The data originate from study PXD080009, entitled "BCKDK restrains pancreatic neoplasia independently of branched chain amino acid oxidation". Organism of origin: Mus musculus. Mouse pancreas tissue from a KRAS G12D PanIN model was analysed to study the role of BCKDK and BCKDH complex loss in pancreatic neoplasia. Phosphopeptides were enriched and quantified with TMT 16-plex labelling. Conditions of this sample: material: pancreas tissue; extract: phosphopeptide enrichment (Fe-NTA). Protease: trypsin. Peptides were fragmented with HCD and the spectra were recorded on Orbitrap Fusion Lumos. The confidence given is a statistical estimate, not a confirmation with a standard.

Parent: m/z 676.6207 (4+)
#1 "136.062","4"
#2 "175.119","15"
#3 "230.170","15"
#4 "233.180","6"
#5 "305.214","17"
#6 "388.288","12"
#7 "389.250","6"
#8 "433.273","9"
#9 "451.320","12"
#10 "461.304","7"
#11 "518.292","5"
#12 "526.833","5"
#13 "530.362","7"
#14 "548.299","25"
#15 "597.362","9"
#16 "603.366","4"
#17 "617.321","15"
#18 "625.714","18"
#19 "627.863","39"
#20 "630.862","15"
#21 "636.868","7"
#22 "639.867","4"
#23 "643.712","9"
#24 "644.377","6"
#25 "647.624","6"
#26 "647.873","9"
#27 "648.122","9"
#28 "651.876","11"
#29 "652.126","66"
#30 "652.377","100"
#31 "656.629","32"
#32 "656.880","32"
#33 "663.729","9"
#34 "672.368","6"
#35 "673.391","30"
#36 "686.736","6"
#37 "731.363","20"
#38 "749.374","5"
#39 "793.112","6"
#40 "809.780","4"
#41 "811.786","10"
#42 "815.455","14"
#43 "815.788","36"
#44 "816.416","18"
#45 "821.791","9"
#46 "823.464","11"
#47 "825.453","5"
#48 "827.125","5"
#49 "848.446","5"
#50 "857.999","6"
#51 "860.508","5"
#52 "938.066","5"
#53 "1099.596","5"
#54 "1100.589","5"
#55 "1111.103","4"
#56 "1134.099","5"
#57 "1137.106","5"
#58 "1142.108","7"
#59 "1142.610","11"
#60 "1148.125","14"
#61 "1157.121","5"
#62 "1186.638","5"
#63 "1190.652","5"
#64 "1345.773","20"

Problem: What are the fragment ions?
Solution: 175.119 [y1], 389.250 [y3], 518.292 [y4], 816.416 [y7], 1345.773 [y9], 673.391 [y9(2+)], 938.066 [y11(2+)], 625.714 [y11(3+)], 663.729 [y12(3+)], 433.273 [b1], 548.299 [b2], 617.321 [b3-98], 731.363 [b4-98], 630.862 [b6-98(2+)], 652.126 [precursor-98(4+)], 672.368 [precursor-17(4+)], 305.214 [tag ion], 652.377 [precursor-98(4+) isotope]

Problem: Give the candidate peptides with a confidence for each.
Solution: [+304.2071]-QDS[+79.9663]NPK[+304.2071]PK[+304.2071]PSNEITR, 0.99

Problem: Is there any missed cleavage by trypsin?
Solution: Missed sites: 0.